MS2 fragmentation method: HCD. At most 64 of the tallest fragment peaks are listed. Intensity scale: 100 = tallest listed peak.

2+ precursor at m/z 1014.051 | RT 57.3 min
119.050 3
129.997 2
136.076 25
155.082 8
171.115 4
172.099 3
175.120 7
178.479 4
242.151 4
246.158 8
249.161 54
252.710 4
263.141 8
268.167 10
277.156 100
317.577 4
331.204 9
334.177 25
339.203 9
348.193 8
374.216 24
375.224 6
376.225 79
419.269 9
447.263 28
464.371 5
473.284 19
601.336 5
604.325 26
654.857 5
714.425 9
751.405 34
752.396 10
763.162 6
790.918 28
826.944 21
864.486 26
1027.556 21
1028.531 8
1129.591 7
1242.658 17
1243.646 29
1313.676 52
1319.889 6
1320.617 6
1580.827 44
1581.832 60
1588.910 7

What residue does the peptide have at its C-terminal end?
Arginine (R).

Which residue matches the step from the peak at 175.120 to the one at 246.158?
Subtraction gives 71.038, which matches the residue mass of alanine (A) (71.037).

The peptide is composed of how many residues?
18 residues long.

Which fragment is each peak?
175.12 (y1), 246.16 (y2), 374.22 (y3), 473.28 (y4), 604.33 (y5), 751.41 (y6), 864.49 (y7), 1027.56 (y8), 1242.66 (y10), 1313.68 (y11), 1580.83 (y14), 790.92 (y14 2+), 277.16 (b2), 376.23 (b3), 447.26 (b4), 601.34 (b6), 714.43 (b7), 249.16 (a2), 419.27 (a4), 155.08 (int. PG), 171.12 (int. VA), 242.15 (int. GIA), 263.14 (int. YV), 268.17 (int. VAP), 334.18 (int. YVA), 339.20 (int. APGI), 136.08 (Imm-Y), 1581.83 (y14 13C)

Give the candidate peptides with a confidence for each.
1) IYVAPGIANTYLFMVQAR, probability 0.99

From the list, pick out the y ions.
y1, y2, y3, y4, y5, y6, y7, y8, y10, y11 and y14.

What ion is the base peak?
For m/z 277.156, the assignment is b2: the first 2 residues (IY), charge 1+.

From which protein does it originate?
Beta-1,4-galactosyltransferase 6 (B4GALT6, Q9UBX8), residues 32 to 49.

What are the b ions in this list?
b2, b3, b4, b6 and b7.